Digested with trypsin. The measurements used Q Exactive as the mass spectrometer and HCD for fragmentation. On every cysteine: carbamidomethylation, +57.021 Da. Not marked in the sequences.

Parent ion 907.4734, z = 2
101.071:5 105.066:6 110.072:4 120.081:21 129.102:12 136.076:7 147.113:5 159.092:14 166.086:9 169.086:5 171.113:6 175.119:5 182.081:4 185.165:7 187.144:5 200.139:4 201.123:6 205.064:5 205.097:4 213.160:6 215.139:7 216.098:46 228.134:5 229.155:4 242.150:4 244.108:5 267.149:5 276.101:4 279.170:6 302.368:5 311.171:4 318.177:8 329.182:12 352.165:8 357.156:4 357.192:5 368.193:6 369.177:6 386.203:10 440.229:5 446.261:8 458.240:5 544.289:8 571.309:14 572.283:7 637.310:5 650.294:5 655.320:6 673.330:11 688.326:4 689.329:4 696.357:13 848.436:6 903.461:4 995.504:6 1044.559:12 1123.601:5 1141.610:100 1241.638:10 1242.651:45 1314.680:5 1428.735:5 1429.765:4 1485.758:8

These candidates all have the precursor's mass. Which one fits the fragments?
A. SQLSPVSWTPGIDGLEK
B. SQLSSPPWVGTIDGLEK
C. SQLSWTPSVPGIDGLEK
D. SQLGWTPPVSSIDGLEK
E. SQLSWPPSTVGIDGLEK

SQLGWTPPVSSIDGLEK (D). How many b and y ions match? 5 for A, 5 for B, 5 for C, 14 for D and 5 for E.

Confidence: 0.99
Peaks accounted for:
101.071: immonium Q
129.102: y1-H2O+
147.113: y1+
159.092: immonium W
171.113: internal LG
201.123: internal SI
216.098: b2+
242.150: internal QL
244.108: internal GW
311.171: b3-H2O+
329.182: b3+
357.192: internal LGW
368.193: b4-H2O+
369.177: b4-NH3+
386.203: b4+
446.261: y4+
458.240: internal LGWT
544.289: a5+
571.309: y11++
572.283: b5+
655.320: b6-H2O+
673.330: b6+
848.436: y8+
1044.559: y10+
1123.601: y11-H2O+
1141.610: y11+
1242.651: y12+
1428.735: y13+
1485.758: y14+